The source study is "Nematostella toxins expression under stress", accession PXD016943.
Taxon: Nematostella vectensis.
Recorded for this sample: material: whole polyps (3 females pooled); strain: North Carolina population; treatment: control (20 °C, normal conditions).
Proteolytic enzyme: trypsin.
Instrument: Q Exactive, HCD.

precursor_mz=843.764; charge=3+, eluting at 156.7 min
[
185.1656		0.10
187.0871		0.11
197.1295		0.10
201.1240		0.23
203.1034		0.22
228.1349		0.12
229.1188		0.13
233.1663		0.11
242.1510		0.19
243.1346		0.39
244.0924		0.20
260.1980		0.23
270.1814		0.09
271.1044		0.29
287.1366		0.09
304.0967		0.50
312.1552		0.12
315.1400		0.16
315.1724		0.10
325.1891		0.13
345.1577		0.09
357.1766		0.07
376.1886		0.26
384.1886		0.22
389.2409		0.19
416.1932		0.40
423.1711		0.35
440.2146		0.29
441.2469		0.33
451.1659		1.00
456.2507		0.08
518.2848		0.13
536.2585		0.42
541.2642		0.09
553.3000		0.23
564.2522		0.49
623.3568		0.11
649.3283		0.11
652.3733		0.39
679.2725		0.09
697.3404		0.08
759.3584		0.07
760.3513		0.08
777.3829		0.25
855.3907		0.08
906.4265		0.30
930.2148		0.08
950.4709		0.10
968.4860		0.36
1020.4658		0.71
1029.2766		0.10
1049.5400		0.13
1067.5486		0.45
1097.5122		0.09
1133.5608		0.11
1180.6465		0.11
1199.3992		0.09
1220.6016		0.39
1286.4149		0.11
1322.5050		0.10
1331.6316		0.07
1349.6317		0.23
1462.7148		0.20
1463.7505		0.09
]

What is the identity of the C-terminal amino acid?
Lysine (K)

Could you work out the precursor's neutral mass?
2528.270 Da; that is (m/z − 1.00728) times 3.

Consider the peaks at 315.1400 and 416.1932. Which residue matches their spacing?
Gap: 101.0532 | Match: threonine (T) | Residue mass: 101.0477

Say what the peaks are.
mz,ion
260.1980,y2
315.1400,b3
325.1891,int(PVQ)
345.1577,int(GWT)
357.1766,int(QDL)
389.2409,y3
416.1932,b4
440.2146,int(PVQD)
518.2848,y4
553.3000,int(PVQDL)
649.3283,y5
652.3733,int(PVQDLV)
760.3513,y6-NH3
777.3829,y6
855.3907,b8
906.4265,y7
950.4709,b9-H2O
968.4860,b9
1020.4658,y8
1049.5400,b10-H2O
1067.5486,b10
1133.5608,y9
1180.6465,b11
1220.6016,y10
1331.6316,y11-H2O
1349.6317,y11
1462.7148,y12

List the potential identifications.
AGWTPVQDLVIESLNEQMEELK, probability 0.99

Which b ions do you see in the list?
b3, b4, b8, b9, b10 and b11.

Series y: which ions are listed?
y2, y3, y4, y5, y6, y7, y8, y9, y10, y11 and y12.

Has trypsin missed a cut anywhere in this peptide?
None were missed.

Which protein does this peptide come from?
Dystrophin (NEMVEDRAFT_v1g105253, A7S5C8), residues 212 to 233.